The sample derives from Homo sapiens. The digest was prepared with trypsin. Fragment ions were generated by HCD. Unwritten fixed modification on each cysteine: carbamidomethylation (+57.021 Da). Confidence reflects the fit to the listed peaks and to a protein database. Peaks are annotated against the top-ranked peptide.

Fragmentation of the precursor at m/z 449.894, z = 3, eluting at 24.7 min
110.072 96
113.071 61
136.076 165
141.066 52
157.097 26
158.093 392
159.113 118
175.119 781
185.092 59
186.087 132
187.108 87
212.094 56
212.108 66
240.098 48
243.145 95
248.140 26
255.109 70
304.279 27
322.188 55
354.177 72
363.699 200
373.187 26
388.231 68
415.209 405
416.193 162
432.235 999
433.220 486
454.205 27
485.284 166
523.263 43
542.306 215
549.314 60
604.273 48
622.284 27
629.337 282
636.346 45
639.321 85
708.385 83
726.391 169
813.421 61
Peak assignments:
175.12,y1
158.09,a2
629.34,y6
542.31,y5
363.70,y7^2+
726.39,y7
485.28,y4
136.08,imm Y
186.09,b2
159.11,internal SV-28
243.15,y4^2+
187.11,internal SV
708.39,y7-18
354.18,b4-18
255.11,b3-18
388.23,y3
813.42,y8
185.09,internal SP
604.27,b6-18
622.28,b6
157.10,internal SP-28
Hits:
* NASVYSPSGPVNR (99%)
Modified residues: none | Elemental formula: C57H90N18O20 | Monoisotopic mass: 1346.6579 Da | Matched intensity: 54% | Backbone bonds with an ion: 8 of 12 | Protein: E3 ubiquitin-protein ligase Topors (TOPORS, Q9NS56) | Neutral mass: 1346.660 Da